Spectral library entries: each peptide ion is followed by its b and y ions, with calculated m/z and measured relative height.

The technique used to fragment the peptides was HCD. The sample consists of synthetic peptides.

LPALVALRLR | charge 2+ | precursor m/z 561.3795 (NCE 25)
175.119 604 y1
211.144 155 b2
282.181 280 b3
288.203 105 y2
395.265 199 b4
420.793 54 y7++
444.304 58 y3
456.311 178 y8++
474.324 41 b9++
494.334 165 b5
504.837 999 y9++
557.388 112 y4
565.371 57 b6
628.425 286 y5
678.455 38 b7
727.494 262 y6
834.556 83 b8
840.578 87 y7
911.615 121 y8
947.640 363 b9

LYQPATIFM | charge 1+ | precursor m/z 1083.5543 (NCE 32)
277.155 763 b2
297.127 626 y2
405.213 999 b3
410.211 40 y3
573.303 115 b5
674.351 269 b6
679.348 833 y6
787.435 101 b7

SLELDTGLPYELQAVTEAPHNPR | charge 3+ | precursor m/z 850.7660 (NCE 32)
175.119 219 y1
201.123 914 b2
272.172 441 y2
330.166 622 b3
386.215 157 y3
443.250 142 b4
620.326 852 y5
691.363 521 y6
716.346 112 b7
820.406 225 y7
861.434 729 y15++
921.454 999 y8
1020.522 594 y9
1091.559 568 y10
1175.587 106 y21++
1219.618 503 y11
1332.702 277 y12
1721.861 314 y15

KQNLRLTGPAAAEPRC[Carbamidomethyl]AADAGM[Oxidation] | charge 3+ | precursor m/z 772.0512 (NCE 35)
166.053 999 y1
223.075 693 y2
257.161 30 b2
294.112 118 y3
320.698 25 b5++
371.204 41 b3
409.139 21 y4
456.275 50 b8++
504.801 60 b9++
540.320 116 b10++
575.838 158 b11++
611.357 58 b12++
640.389 49 b5
675.878 50 b13++
753.473 26 b6
802.455 21 b15++
911.542 75 b8
953.507 56 b18++
964.398 109 y9
1011.021 446 b19++
1029.496 48 y20++
1046.539 60 b20++
1075.050 96 b21++
1350.749 75 b13

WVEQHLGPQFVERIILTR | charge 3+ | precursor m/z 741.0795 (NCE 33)
175.119 132 y1
276.167 12 y2
286.155 189 b2
386.264 55 y6++
389.251 27 y3
415.198 84 b3
450.785 9 y7++
500.319 7 y8++
502.335 22 y4
543.256 27 b4
615.419 37 y5
680.315 85 b5
686.409 215 y11++
714.920 999 y12++
771.462 664 y13++
793.399 75 b6
839.991 555 y14++
850.421 24 b7
904.021 175 y15++
968.542 443 y16++
973.536 10 b16++
1018.076 61 y17++
1024.060 22 b17++

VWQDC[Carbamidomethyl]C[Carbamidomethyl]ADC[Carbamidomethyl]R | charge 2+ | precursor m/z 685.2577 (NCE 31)
175.119 67 y1
286.155 405 b2
335.150 661 y2
414.214 46 b3
421.141 27 y6++
450.177 142 y3
521.214 145 y4
542.684 46 y8++
635.724 71 y9++
681.244 217 y5
841.275 462 y6
956.302 849 y7
1084.360 999 y8
1270.440 72 y9

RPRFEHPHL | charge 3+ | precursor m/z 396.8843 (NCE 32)
132.102 198 y1
269.161 234 y2
343.690 490 b5++
366.214 114 y3
412.220 999 b6++
460.746 148 b7++
529.276 78 b8++
686.373 158 b5
823.432 60 b6